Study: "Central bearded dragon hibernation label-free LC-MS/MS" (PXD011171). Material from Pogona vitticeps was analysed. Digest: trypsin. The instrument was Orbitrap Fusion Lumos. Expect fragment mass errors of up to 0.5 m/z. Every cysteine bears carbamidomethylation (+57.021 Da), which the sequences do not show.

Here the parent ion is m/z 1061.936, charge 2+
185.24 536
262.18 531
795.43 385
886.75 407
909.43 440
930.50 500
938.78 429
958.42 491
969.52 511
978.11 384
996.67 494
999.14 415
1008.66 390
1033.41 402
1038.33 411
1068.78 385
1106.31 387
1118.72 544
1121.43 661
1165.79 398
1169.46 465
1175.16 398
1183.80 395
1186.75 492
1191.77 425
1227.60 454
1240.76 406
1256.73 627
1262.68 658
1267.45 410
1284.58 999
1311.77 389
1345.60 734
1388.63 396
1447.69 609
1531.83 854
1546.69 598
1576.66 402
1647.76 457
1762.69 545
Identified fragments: 262.18 [y2 +DQ], 795.43 [b8], 958.42 [b9 +Y], 1121.43 [b10 +Y], 1284.58 [b11 +Y], 1447.69 [b12 +Y], 1576.66 [b13 +E], 1762.69 [b15 +EG]
Shortlist:
- NVDGNSAHYYYYEEGVDQ (prob. 90%)
Monoisotopic mass: 2121.8552 Da
Cleavages seen: 8 of 17
Taxon: Pogona vitticeps
Precursor neutral mass: 2121.857 Da
Order taken from the database: N1-H8, E14-G15, D17-Q18